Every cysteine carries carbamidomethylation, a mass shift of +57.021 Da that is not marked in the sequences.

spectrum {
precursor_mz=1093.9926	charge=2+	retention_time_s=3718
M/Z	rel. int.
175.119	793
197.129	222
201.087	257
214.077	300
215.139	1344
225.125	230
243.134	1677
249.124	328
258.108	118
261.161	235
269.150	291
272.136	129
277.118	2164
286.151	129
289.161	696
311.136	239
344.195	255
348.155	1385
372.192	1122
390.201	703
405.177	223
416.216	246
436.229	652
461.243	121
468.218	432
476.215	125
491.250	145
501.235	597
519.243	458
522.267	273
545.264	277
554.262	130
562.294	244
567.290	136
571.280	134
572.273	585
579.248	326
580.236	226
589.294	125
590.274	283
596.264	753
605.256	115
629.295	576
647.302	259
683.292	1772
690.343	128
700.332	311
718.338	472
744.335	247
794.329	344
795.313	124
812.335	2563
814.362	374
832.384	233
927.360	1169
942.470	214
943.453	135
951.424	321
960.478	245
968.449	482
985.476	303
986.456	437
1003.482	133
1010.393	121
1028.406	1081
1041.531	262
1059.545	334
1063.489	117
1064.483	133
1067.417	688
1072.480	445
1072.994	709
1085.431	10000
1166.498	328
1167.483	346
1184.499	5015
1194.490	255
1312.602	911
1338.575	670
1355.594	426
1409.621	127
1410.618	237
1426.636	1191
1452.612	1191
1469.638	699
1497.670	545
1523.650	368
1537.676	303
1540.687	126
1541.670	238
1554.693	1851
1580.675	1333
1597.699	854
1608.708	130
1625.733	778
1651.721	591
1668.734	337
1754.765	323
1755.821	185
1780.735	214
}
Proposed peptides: {"ELFEAGANK(carb)VGTDESCFNR": "fairly confident, 90%"}
Chemical formula: C91H139N27O34S
Intensity explained: 75%
Taxon: Dreissena polymorpha
Neutral mass: 2185.971 Da
Fragment assignments:
m/z 175.119: y1+
m/z 201.087: internal EA
m/z 215.139: a2+
m/z 225.125: b2-H2O+
m/z 243.134: b2+
m/z 249.124: internal FE-CO
m/z 258.108: internal EAG
m/z 261.161: internal LF
m/z 272.136: y2-NH3+
m/z 277.118: internal FE
m/z 286.151: internal NK(carb)
m/z 289.161: y2+
m/z 348.155: internal FEA
m/z 372.192: b3-H2O+
m/z 390.201: b3+
m/z 405.177: internal FEAG
m/z 436.229: y3+
m/z 491.250: a4+
m/z 501.235: b4-H2O+
m/z 519.243: b4+
m/z 571.280: b11-H2O++
m/z 572.273: b5-H2O+
m/z 590.274: b5+
m/z 596.264: y4+
m/z 629.295: b6-H2O+
m/z 647.302: b6+
m/z 683.292: y5+
m/z 690.343: a7+
m/z 700.332: b7-H2O+
m/z 718.338: b7+
m/z 744.335: b14-NH3++
m/z 794.329: y6-H2O+
m/z 795.313: y6-NH3+
m/z 812.335: y6+
m/z 832.384: b8+
m/z 927.360: y7+
m/z 985.476: b9-H2O+
m/z 986.456: b9-NH3+
m/z 1003.482: b9+
m/z 1010.393: y8-H2O+
m/z 1028.406: y8+
m/z 1067.417: y9-H2O+
m/z 1085.431: y9+
m/z 1184.499: y10+
m/z 1338.575: y11-NH3+
m/z 1355.594: y11+
m/z 1452.612: y12-NH3+
m/z 1469.638: y12+
m/z 1523.650: y13-NH3+
m/z 1540.687: y13+
m/z 1580.675: y14-NH3+
m/z 1597.699: y14+
m/z 1651.721: y15-NH3+
m/z 1668.734: y15+

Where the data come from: Taxon: Dreissena polymorpha. Hemolymph centrifuged into hemocytes (Tri-reagent extraction) and plasma (acetone precipitation); short SDS-PAGE migration, single band, trypsin digestion; nanoLC C18 90 min gradient, Q Exactive HF data-dependent Top20, spectral counting. The protein sample was treated with trypsin for digestion. For these measurements the instrument was Q Exactive HF.